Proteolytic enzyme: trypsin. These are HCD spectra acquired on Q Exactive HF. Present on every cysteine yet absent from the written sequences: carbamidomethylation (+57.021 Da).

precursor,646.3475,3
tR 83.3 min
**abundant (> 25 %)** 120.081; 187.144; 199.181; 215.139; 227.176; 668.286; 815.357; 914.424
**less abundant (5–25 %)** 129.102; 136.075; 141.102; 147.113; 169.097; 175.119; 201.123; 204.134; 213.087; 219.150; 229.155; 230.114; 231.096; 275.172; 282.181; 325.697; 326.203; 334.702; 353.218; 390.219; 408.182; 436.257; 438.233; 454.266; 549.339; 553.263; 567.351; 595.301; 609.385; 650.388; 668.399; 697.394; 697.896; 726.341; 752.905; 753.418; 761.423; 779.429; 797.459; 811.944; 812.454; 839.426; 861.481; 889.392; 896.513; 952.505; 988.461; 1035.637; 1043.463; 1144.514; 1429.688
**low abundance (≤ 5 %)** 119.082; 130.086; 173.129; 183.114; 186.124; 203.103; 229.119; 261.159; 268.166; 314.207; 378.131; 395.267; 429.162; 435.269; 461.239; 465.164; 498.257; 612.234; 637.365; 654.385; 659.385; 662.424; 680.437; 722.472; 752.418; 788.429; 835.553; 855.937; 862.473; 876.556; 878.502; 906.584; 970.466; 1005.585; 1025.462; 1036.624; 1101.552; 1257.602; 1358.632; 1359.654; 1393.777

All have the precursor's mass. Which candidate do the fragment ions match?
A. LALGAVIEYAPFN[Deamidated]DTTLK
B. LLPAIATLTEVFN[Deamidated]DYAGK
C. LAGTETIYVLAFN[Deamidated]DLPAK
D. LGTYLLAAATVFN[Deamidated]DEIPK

B (LLPAIATLTEVFN[Deamidated]DYAGK). How many b and y ions does each candidate match? 2 for A, 18 for B, 1 for C and 1 for D.

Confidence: 99%
Annotation: y7 815.357 | y6 668.286 | a2 199.181 | immonium F 120.081 | b2 227.176 | TL internal 215.139 | TL-CO internal 187.144 | y8 914.424 | PA internal 169.097 | y5 553.263 | LPA internal 282.181 | y4 438.233 | y10 1144.514 | y2 204.134 | y9 1043.463 | PAIA internal 353.218 | PAIAT internal 454.266 | y3 275.172 | y7++ 408.182 | immonium Y 136.075 | PAIATL internal 567.351 | TE internal 231.096 | EV-CO internal 201.123 | y1-H2O 129.102 | PA-CO internal 141.102 | y1 147.113 | y13 1429.688 | TE-H2O internal 213.087 | b7 680.437 | y12 1358.632 | y11 1257.602 | b7-H2O 662.424 | TE-CO internal 203.103 | y1-NH3 130.086 | y16++ 855.937 | N[Deamidated]DYA internal 465.164 | EV internal 229.119 | y9-H2O 1025.462 | FN[Deamidated]D internal 378.131 | b10-H2O 1005.585 | b9-H2O 876.556 | y2-H2O 186.124 | b4 395.267